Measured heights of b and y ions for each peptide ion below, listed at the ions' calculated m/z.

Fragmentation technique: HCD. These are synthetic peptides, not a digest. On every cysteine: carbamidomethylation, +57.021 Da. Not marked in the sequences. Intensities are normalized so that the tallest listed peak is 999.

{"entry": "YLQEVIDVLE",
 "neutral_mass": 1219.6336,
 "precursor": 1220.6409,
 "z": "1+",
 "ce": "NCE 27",
 "peaks": [[261.1445, 30, "y_2"], [277.1547, 90, "b_2"], [360.2129, 10, "y_3"], [405.2133, 280, "b_3"], [534.2559, 689, "b_4"], [633.3243, 999, "b_5"], [746.4083, 400, "b_6"], [861.4352, 799, "b_7"], [944.4935, 20, "y_8"], [960.5037, 539, "b_8"], [1073.5878, 100, "b_9"]]}

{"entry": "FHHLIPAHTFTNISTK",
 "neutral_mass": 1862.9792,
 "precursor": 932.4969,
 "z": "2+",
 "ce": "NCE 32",
 "peaks": [[147.1128, 70, "y_1"], [248.1605, 80, "y_2"], [285.1346, 569, "b_2"], [335.1925, 200, "y_3"], [422.1935, 909, "b_3"], [448.2766, 60, "y_4"], [535.2776, 410, "b_4"], [562.3195, 90, "y_5"], [648.3616, 370, "b_5"], [663.3672, 130, "y_6"], [708.8622, 70, "b_12++"], [790.4332, 130, "y_14++"], [810.4356, 100, "y_7"], [911.4833, 120, "y_8"], [1048.5422, 130, "y_9"], [1216.6321, 999, "y_11"], [1329.7162, 280, "y_12"], [1442.8002, 130, "y_13"], [1579.8591, 110, "y_14"]]}

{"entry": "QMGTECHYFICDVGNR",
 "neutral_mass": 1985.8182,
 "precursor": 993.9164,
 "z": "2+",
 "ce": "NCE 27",
 "peaks": [[445.2518, 999, "y_4"], [720.3093, 666, "y_6"], [720.8110, 166, "y_11++"], [833.3934, 333, "y_7"], [864.3669, 999, "y_14++"], [929.8871, 333, "y_15++"], [980.4619, 833, "y_8"], [1143.5251, 666, "y_9"], [1280.5841, 333, "y_10"], [1440.6147, 333, "y_11"]]}

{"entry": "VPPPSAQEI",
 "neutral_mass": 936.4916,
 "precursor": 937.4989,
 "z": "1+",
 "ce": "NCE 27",
 "peaks": [[197.1284, 100, "b_2"], [294.1812, 60, "b_3"], [391.2340, 20, "b_4"], [478.2660, 20, "b_5"], [549.3031, 70, "b_6"], [644.3250, 60, "y_6"], [677.3617, 80, "b_7"], [741.3777, 999, "y_7"], [806.4043, 100, "b_8"], [838.4305, 789, "y_8"]]}

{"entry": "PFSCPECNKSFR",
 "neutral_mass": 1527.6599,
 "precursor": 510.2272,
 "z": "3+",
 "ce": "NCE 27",
 "peaks": [[175.1190, 30, "y_1"], [245.1284, 190, "b_2"], [322.1874, 20, "y_2"], [326.1823, 20, "y_5++"], [332.1605, 40, "b_3"], [406.1976, 70, "y_6++"], [409.2194, 130, "y_3"], [470.7189, 10, "y_7++"], [492.1911, 90, "b_4"], [519.2453, 609, "y_8++"], [537.3143, 50, "y_4"], [599.2606, 270, "y_9++"], [642.7766, 999, "y_10++"], [651.3573, 70, "y_5"], [716.3109, 729, "y_11++"], [718.2865, 30, "b_6"], [811.3879, 80, "y_6"], [940.4305, 20, "y_7"], [1037.4833, 270, "y_8"]]}

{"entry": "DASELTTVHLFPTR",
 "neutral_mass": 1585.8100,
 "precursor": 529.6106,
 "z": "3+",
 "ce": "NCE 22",
 "peaks": [[187.0713, 240, "b_2"], [274.1034, 70, "b_3"], [373.2194, 40, "y_3"], [385.7190, 30, "y_6++"], [403.1460, 40, "b_4"], [435.2532, 20, "y_7++"], [485.7771, 80, "y_8++"], [516.2300, 30, "b_5"], [520.2878, 50, "y_4"], [536.3009, 320, "y_9++"], [592.8430, 460, "y_10++"], [633.3719, 30, "y_5"], [657.3643, 270, "y_11++"], [700.8802, 999, "y_12++"], [770.4308, 40, "y_6"]]}

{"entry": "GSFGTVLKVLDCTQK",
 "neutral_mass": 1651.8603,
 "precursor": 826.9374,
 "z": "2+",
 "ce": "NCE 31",
 "peaks": [[147.1128, 298, "y_1"], [275.1714, 194, "y_2"], [349.1506, 75, "b_4"], [376.2191, 119, "y_3"], [450.1983, 134, "b_5"], [496.2657, 45, "y_8++"], [536.2497, 850, "y_4"], [549.2667, 179, "b_6"], [552.8077, 30, "y_9++"], [602.3419, 134, "y_10++"], [651.2767, 462, "y_5"], [652.8658, 134, "y_11++"], [662.3508, 134, "b_7"], [681.3765, 194, "y_12++"], [754.9107, 283, "y_13++"], [764.3607, 567, "y_6"], [790.4457, 134, "b_8"], [798.4267, 75, "y_14++"], [863.4291, 895, "y_7"], [889.5142, 373, "b_9"], [991.5241, 969, "y_8"], [1002.5983, 253, "b_10"], [1104.6082, 999, "y_9"], [1117.6252, 388, "b_11"], [1203.6765, 343, "y_10"], [1304.7242, 60, "y_11"], [1361.7457, 134, "y_12"], [1378.7035, 60, "b_13"]]}

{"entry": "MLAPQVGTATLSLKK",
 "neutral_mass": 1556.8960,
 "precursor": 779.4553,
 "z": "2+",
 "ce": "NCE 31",
 "peaks": [[147.1128, 50, "y_1"], [245.1318, 270, "b_2"], [275.2078, 60, "y_2"], [316.1689, 130, "b_3"], [388.2918, 10, "y_3"], [475.3239, 60, "y_4"], [541.2803, 10, "b_5"], [573.3481, 40, "y_11++"], [588.4079, 20, "y_5"], [621.8745, 999, "y_12++"], [640.3487, 30, "b_6"], [657.3930, 230, "y_13++"], [689.4556, 30, "y_6"], [760.4927, 50, "y_7"], [861.5404, 50, "y_8"], [918.5618, 430, "y_9"], [1017.6302, 340, "y_10"], [1145.6888, 70, "y_11"], [1242.7416, 330, "y_12"], [1313.7787, 80, "y_13"]]}

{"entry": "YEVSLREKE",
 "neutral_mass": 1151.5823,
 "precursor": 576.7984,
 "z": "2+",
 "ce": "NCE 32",
 "peaks": [[148.0604, 30, "y_1"], [276.1554, 40, "y_2"], [293.1132, 679, "b_2"], [381.2112, 20, "y_6++"], [392.1816, 40, "b_3"], [405.1980, 10, "y_3"], [430.7455, 170, "y_7++"], [479.2137, 10, "b_4"], [495.2667, 80, "y_8++"], [503.2718, 10, "b_8++"], [561.2991, 60, "y_4"], [674.3832, 110, "y_5"], [748.3988, 30, "b_6"], [761.4152, 679, "y_6"], [860.4836, 999, "y_7"], [877.4414, 20, "b_7"], [989.5262, 240, "y_8"], [1005.5364, 40, "b_8"]]}

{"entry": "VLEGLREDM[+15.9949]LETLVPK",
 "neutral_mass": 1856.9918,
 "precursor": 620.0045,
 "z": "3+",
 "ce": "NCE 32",
 "peaks": [[147.1128, 90, "y_1"], [213.1598, 300, "b_2"], [244.1656, 999, "y_2"], [342.2024, 20, "b_3"], [343.2340, 70, "y_3"], [530.2606, 10, "b_9++"], [557.3657, 40, "y_5"], [651.3239, 10, "b_11++"], [673.8528, 10, "y_11++"], [686.4083, 40, "y_6"], [701.8478, 10, "b_12++"], [730.3949, 10, "y_12++"], [758.9056, 160, "y_13++"], [799.4924, 20, "y_7"], [823.4269, 360, "y_14++"], [879.9689, 120, "y_15++"], [912.4785, 20, "b_8"], [1059.5139, 20, "b_9"], [1402.6882, 160, "b_12"], [1515.7723, 50, "b_13"], [1516.8040, 40, "y_13"]]}

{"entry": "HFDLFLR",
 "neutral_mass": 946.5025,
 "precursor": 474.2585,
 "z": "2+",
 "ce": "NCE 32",
 "peaks": [[175.1190, 260, "y_1"], [285.1346, 470, "b_2"], [288.2030, 50, "y_2"], [400.1616, 90, "b_3"], [435.2714, 80, "y_3"], [513.2456, 60, "b_4"], [548.3555, 519, "y_4"], [660.3140, 80, "b_5"], [663.3824, 849, "y_5"], [773.3981, 20, "b_6"], [810.4509, 999, "y_6"]]}

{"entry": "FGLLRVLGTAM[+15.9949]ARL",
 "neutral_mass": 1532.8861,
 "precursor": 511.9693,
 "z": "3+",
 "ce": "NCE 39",
 "peaks": [[132.1019, 80, "y_1"], [205.0972, 759, "b_2"], [288.2030, 80, "y_2"], [289.1600, 80, "y_5++"], [294.1868, 200, "b_5++"], [318.1812, 160, "b_3"], [359.2401, 519, "y_3"], [506.2755, 400, "y_4"], [552.3214, 240, "y_10++"], [587.3664, 599, "b_5"], [608.8633, 519, "y_11++"], [665.4054, 320, "y_12++"], [678.3604, 120, "y_6"], [686.4348, 320, "b_6"], [693.9161, 999, "y_13++"], [735.3818, 400, "y_7"], [799.5189, 40, "b_7"], [848.4658, 120, "y_8"], [856.5403, 160, "b_8"], [947.5342, 80, "y_9"]]}

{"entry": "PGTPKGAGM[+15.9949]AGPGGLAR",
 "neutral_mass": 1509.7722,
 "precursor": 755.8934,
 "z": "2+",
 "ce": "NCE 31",
 "peaks": [[155.0815, 60, "b_2"], [175.1190, 70, "y_1"], [246.1561, 10, "y_2"], [256.1292, 130, "b_3"], [481.2769, 70, "b_5"], [538.2984, 20, "b_6"], [570.3358, 50, "y_6"], [579.8060, 50, "y_13++"], [609.3355, 50, "b_7"], [627.3573, 80, "y_7"], [628.3324, 999, "y_14++"], [678.8563, 140, "y_15++"], [698.3944, 80, "y_8"], [707.3670, 50, "y_16++"], [902.4512, 120, "y_10"], [941.4509, 20, "b_11"], [973.4884, 60, "y_11"], [1030.5099, 310, "y_12"], [1158.6049, 30, "y_13"], [1255.6576, 130, "y_14"]]}